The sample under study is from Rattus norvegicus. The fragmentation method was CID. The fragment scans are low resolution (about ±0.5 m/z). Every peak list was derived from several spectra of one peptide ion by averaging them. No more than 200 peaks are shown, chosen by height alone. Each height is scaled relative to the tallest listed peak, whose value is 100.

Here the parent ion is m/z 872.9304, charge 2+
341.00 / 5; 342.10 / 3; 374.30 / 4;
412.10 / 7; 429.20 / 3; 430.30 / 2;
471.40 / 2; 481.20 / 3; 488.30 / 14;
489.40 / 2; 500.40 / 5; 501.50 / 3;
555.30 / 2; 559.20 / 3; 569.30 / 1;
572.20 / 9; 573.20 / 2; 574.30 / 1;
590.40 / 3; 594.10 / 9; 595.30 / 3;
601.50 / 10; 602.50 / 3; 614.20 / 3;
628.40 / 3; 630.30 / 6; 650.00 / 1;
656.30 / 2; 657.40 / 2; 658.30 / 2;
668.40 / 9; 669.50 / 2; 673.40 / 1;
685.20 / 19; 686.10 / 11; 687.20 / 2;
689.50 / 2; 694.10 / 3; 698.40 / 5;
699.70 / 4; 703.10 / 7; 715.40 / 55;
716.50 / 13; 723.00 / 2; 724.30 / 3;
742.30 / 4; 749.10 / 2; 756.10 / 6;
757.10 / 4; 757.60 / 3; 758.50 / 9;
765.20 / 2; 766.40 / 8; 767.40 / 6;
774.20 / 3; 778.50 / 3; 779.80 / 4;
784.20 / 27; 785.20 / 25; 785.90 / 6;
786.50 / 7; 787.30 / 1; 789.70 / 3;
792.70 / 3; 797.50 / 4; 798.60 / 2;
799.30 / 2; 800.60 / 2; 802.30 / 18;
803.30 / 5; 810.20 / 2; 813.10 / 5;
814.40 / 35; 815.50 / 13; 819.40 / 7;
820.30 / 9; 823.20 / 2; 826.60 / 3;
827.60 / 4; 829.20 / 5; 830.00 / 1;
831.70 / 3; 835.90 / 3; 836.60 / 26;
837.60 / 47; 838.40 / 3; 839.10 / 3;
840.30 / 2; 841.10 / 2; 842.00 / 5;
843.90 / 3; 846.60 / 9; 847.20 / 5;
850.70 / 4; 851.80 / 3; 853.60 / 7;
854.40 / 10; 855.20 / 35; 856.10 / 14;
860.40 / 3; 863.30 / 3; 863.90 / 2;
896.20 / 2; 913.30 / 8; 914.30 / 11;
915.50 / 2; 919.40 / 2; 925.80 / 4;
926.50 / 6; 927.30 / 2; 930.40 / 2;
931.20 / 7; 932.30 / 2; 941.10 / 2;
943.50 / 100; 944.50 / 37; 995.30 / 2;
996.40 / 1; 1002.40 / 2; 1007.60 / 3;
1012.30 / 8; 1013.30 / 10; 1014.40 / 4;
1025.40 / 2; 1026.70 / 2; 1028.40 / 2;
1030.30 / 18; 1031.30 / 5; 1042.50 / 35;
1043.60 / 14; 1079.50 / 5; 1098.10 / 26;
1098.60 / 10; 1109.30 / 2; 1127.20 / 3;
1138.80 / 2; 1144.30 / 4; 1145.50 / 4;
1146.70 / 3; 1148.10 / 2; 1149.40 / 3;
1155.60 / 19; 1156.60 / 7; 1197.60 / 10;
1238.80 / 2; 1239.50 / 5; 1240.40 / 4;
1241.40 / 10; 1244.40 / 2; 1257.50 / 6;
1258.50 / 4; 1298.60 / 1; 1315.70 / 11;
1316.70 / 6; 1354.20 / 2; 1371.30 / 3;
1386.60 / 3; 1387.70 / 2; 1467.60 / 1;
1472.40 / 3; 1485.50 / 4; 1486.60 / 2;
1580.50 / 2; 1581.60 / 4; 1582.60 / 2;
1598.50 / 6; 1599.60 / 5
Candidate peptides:
1) ENDAC[+57.0215]LVEVNLNNIK | confident
Modifications: carbamidomethylation on C5
Elemental formula: C72H121N21O27S
Theoretical neutral mass: 1743.8461 Da
Explained intensity: 48%
Explained peaks:
* 943.50 = y8
* 715.40 = y6
* 944.50 = y8 isotope
* 1042.50 = y9
* 814.40 = y7
* 784.20 = b7-H2O
* 685.20 = b6-H2O
* 1155.60 = y10
* 802.30 = b7
* 1030.30 = b9
* 1043.60 = y9 isotope
* 488.30 = y4
* 716.50 = y6 isotope
* 815.50 = y7 isotope
* 1315.70 = y11
* 686.10 = b6-H2O isotope
* 914.30 = b8-NH3
* 1013.30 = b9-NH3
* 601.50 = y5
* 572.20 = b5-H2O
* 913.30 = b8-H2O
* 1156.60 = y10 isotope
* 412.10 = b4-H2O
* 1257.50 = b11
* 926.50 = y8-NH3
* 1316.70 = y11 isotope
* 1239.50 = b11-H2O
* 1031.30 = b9 isotope
* 803.30 = b7 isotope
* 341.00 = b3-H2O
* 1014.40 = b9-NH3 isotope
* 1240.40 = b11-H2O isotope
* 1258.50 = b11 isotope
* 374.30 = y3
* 602.50 = y5 isotope
* 489.40 = y4 isotope
* 1467.60 = b13-H2O